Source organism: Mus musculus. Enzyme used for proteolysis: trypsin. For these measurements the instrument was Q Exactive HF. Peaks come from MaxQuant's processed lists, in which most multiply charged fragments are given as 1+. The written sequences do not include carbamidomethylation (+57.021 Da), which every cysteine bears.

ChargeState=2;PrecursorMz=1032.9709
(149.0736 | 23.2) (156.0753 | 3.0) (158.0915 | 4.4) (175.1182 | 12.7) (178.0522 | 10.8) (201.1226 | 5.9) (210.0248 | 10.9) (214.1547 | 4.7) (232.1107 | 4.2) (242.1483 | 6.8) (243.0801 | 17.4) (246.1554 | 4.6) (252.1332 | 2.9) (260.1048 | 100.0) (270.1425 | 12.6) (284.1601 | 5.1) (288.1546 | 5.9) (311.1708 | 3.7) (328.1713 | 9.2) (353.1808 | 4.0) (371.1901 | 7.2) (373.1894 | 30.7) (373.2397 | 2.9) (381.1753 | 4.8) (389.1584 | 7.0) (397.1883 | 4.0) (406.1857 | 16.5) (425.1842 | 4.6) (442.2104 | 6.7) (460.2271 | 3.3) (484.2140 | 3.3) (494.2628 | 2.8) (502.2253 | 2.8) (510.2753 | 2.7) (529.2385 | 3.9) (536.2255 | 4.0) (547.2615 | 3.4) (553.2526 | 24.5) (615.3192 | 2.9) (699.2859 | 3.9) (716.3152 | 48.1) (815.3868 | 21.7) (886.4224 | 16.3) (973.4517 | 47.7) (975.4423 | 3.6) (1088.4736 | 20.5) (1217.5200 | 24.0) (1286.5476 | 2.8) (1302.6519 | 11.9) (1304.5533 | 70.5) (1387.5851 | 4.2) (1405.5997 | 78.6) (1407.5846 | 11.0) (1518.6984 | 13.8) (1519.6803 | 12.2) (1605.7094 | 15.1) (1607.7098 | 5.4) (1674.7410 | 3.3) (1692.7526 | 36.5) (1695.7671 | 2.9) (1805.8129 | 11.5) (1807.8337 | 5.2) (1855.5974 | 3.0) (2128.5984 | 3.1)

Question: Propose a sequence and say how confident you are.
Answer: MQLSSLTSEDSAVYFCAR
Assignment confidence: firm

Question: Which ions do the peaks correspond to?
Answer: 175.1182 y_1, 246.1554 y_2, 406.1857 y_3, 553.2526 y_4, 716.3152 y_5, 815.3868 y_6, 886.4224 y_7, 973.4517 y_8, 1088.4736 y_9, 1217.5200 y_10, 1304.5533 y_11, 1405.5997 y_12, 1518.6984 y_13, 1605.7094 y_14, 1692.7526 y_15, 260.1048 b_2, 373.1894 b_3, 158.0915 y_1-NH3, 389.1584 y_3-NH3, 536.2255 y_4-NH3, 699.2859 y_5-NH3, 1286.5476 y_11-H2O, 1387.5851 y_12-H2O, 1674.7410 y_15-H2O, 243.0801 b_2-NH3, 442.2104 b_4-H2O, 529.2385 b_5-H2O, 232.1107 a_2, 201.1226 int(LS), 214.1547 int(QL-CO), 242.1483 int(QL), 270.1425 int(LSS-H2O), 288.1546 int(LSS)

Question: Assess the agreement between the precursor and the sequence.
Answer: The calculated m/z equals 1032.9719; accordingly, the error equals -1.0 ppm.